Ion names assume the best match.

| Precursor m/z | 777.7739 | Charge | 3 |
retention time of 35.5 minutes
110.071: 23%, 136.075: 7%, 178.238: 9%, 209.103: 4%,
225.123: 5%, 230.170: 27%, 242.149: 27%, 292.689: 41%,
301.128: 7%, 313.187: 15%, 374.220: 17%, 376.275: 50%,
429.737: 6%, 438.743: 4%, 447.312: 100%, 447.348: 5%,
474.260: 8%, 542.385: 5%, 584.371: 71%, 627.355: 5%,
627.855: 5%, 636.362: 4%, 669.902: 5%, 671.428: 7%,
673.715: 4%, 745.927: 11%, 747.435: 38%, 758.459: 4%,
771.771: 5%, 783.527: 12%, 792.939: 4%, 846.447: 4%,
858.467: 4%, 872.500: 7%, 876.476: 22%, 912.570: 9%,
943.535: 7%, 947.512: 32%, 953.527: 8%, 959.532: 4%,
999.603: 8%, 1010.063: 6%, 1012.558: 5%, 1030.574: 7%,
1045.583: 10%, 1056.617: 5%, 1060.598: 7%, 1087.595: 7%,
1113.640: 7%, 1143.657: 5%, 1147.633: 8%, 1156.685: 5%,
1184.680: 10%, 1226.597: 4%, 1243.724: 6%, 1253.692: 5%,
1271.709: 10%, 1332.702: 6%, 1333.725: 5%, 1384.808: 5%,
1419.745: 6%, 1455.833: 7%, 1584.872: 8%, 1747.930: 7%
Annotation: 376.275 (y1); 447.312 (y2); 584.371 (y3); 292.689 (y3++); 747.435 (y4); 374.220 (y4++); 876.476 (y5); 438.743 (y5++); 947.512 (y6); 474.260 (y6++); 1060.598 (y7); 1147.633 (y8); 1332.702 (y11); 1419.745 (y12); 953.527 (y14++); 1010.063 (y15++); 673.715 (y15+++); 1045.583 (y16++); 242.149 (b2); 313.187 (b3); 783.527 (b5); 912.570 (b6); 999.603 (b7); 1056.617 (b8); 1113.640 (b9); 1184.680 (b10); 1271.709 (b11); 636.362 (b11++); 1384.808 (b12); 1455.833 (b13); 1584.872 (b14); 792.939 (b14++); 1747.930 (b15); 858.467 (y5-H2O); 429.737 (y5-H2O++); 225.123 (b2-NH3); 1253.692 (b11-H2O); 627.355 (b11-H2O++); 1156.685 (a10); 1243.724 (a11); 771.771 (precursor-H2O+++); 209.103 (int. HA); 301.128 (int. YH); 542.385 (int. ALK[+229.1629]); 671.428 (int. ALK[+229.1629]E); 110.071 (imm H); 136.075 (imm Y); 230.170 (whole tag); 627.855 (b11-H2O++ isotope)
Peptide: LQALK[+229.1629]ESGGASLAEYHAK[+229.1629]
How sure: 99%
Elemental formula: C98[13C]8H173N25[15N]2O31 | Theoretical neutral mass: 2330.3000 Da | Intensity explained: 89% | Cleavages seen: 16 of 17 | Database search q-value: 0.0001 | Protein match: Apolipoprotein A-I (APOA1, A0ABI7YH13) | Observed mass: 2330.300 Da

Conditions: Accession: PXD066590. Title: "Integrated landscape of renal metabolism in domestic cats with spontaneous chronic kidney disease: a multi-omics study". The specimen is from Felis catus. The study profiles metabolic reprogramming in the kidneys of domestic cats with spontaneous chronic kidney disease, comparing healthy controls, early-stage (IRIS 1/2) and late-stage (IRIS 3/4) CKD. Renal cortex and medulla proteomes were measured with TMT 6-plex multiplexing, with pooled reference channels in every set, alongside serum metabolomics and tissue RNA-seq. Experimental condition: material: kidney medulla. Digestion was done with trypsin. Spectra were acquired on Orbitrap Fusion Lumos.